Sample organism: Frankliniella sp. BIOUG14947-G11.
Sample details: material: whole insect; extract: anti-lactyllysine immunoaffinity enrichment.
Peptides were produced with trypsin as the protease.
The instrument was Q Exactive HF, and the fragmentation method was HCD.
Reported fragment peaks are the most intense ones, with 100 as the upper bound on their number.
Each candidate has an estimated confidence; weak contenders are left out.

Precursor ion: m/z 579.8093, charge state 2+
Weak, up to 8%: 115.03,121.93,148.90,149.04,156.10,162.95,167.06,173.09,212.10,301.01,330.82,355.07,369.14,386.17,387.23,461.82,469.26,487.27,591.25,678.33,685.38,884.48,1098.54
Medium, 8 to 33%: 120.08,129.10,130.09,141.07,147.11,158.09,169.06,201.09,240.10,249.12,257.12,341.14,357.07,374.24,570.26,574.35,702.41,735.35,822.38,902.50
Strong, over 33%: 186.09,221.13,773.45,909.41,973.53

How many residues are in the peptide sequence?
Length: 10 residues.

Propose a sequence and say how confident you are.
ANAEAQK[Lactyl]NIK - fairly high, 90%

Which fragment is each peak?
y1 = 147.11, y3 = 374.24, y4 = 574.35, y5 = 702.41, y6 = 773.45, y6++ = 387.23, y7 = 902.50, y8 = 973.53, y8++ = 487.27, b2 = 186.09, b3 = 257.12, b4 = 386.17, y1-H2O = 129.10, y1-NH3 = 130.09, y5-NH3 = 685.38, y7-H2O = 884.48, b2-NH3 = 169.06, b3-NH3 = 240.10, b4-NH3 = 369.14, a2 = 158.09, internal AE-CO = 173.09, internal AE = 201.09

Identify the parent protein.
Myosin heavy chain, muscle isoform X5 (LOC113201709, A0A9C6XQK9, Frankliniella occidentalis), residues 1641 to 1650; number of other genes with the same peptide: 1.